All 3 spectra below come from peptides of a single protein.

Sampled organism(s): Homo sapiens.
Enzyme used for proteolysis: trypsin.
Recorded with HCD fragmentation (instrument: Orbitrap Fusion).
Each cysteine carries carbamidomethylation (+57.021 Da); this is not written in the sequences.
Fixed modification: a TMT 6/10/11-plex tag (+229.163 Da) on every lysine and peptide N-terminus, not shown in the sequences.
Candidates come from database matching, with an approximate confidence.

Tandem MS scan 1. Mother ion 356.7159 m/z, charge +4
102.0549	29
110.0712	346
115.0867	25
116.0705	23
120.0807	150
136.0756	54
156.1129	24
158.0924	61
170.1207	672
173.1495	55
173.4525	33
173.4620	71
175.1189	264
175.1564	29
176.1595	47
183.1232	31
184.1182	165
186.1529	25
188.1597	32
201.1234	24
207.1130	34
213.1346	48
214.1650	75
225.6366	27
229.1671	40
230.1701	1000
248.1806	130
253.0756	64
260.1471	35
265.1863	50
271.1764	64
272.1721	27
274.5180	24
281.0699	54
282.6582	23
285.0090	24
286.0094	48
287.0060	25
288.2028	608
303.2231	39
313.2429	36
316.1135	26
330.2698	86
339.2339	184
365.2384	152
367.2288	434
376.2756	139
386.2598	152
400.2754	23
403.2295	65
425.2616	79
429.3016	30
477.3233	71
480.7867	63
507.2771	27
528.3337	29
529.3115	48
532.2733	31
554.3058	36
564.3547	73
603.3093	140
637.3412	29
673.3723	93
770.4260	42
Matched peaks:
230.1701,whole tag
288.2028,y2
367.2288,b1
110.0712,H immonium
175.1189,y1
339.2339,a1
184.1182,b1++
603.3093,y5
673.3723,internal KAED
403.2295,y3
271.1764,y2-NH3
480.7867,y6++
158.0924,y1-NH3
529.3115,y7++
770.4260,internal PKAED
532.2733,y4
102.0549,E immonium
316.1135,internal AED
274.5180,b3+++
Suggested sequence: HPKAEDLR
Confidence in the match: 99%

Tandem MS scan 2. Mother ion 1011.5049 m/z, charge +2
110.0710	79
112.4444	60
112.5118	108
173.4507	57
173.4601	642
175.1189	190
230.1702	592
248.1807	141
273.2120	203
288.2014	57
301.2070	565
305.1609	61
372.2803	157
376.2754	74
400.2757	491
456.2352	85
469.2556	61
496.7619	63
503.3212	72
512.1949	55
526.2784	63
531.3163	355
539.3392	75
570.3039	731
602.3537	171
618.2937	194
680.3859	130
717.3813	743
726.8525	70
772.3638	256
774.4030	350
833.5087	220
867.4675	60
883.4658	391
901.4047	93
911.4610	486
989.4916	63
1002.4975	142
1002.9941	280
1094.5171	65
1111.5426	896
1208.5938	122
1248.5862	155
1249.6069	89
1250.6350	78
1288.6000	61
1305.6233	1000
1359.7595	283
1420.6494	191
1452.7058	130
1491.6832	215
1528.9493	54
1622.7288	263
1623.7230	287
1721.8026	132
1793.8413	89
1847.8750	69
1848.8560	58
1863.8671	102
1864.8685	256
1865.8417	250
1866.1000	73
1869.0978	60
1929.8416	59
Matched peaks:
1305.6233,y11
1111.5426,y9
717.3813,b5
570.3039,y4
230.1702,whole tag
301.2070,b1
400.2757,b2
911.4610,b7
883.4658,a7
531.3163,b3
774.4030,b6
1623.7230,y14 isotope
1002.9941,precursor-NH3++
1622.7288,y14
772.3638,y6
1491.6832,y13
273.2120,a1
1420.6494,y12
175.1189,y1
602.3537,b4
372.2803,a2
1002.4975,precursor-H2O++
1721.8026,y15
1452.7058,b12
901.4047,y7
110.0710,H immonium
1250.6350,b10
503.3212,a3
726.8525,b12++
1847.8750,b15
1094.5171,y9-NH3
469.2556,y3
1288.6000,y11-NH3
305.1609,y2-NH3
Suggested sequence: AVMADGHPLESDTFFR
Confidence in the match: 99%

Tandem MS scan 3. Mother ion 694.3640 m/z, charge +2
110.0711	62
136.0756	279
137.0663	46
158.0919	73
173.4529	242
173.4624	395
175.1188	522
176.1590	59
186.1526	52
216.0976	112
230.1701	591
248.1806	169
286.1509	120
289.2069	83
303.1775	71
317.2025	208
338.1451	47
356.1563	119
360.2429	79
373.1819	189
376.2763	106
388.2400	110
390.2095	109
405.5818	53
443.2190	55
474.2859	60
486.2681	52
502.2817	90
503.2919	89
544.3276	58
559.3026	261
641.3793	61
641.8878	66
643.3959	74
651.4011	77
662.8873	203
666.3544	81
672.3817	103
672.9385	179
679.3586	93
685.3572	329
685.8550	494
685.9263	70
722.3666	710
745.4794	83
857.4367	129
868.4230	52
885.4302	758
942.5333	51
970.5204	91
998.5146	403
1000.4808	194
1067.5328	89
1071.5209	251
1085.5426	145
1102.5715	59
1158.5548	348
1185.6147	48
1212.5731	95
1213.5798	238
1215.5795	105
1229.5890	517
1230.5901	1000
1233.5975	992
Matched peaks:
885.4302,b6
722.3666,b5
230.1701,whole tag
175.1188,y1
685.8550,precursor-NH3++
998.5146,b7
685.3572,precursor-H2O++
136.0756,Y immonium
559.3026,b4
1071.5209,y9
317.2025,b1
1000.4808,y8
373.1819,y3-NH3
1085.5426,b8
857.4367,a6
286.1509,y2-NH3
216.0976,internal SQ
388.2400,b2
390.2095,y3
970.5204,a7
502.2817,b3
503.2919,y4
1067.5328,b8-H2O
289.2069,a1
666.3544,y5
360.2429,a2
158.0919,y1-NH3
303.1775,y2
474.2859,a3
486.2681,y4-NH3
868.4230,y7-H2O
Suggested sequence: SANGYYLSQR
Confidence in the match: 99%

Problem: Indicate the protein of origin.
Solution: Fascin-3 (FSCN3, Q9NQT6).

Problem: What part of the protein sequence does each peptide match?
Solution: HPKAEDLR (10-17), SANGYYLSQR (312-321), AVMADGHPLESDTFFR (325-340).

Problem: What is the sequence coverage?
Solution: Together they cover 34 out of 498 residues (7%).